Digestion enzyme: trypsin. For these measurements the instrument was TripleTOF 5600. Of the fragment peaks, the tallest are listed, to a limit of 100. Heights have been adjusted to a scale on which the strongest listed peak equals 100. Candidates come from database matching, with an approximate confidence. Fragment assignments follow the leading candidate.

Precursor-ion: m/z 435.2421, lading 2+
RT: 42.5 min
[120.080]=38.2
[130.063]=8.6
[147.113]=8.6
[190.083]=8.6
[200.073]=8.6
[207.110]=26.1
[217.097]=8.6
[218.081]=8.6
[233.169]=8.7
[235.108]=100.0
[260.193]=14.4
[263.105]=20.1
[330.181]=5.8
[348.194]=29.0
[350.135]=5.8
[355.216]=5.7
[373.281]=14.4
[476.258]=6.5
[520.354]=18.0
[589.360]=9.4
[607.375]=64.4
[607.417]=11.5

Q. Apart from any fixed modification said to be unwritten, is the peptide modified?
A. No modification to report.

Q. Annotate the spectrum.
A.
ion	m/z
a2	235.108
y5	607.375
immonium F	120.080
internal SFI	348.194
b2	263.105
y4	520.354
y2	260.193
y3	373.281
y5-H2O	589.360
y1	147.113
internal SFI-H2O	330.181
b3	350.135

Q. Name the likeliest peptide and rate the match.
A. DFSFIIK
ID confidence: firm

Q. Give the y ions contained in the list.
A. y1, y2, y3, y4 and y5.

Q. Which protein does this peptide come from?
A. Aspartate aminotransferase (aspC, P00509, Escherichia coli), residues 337 to 343.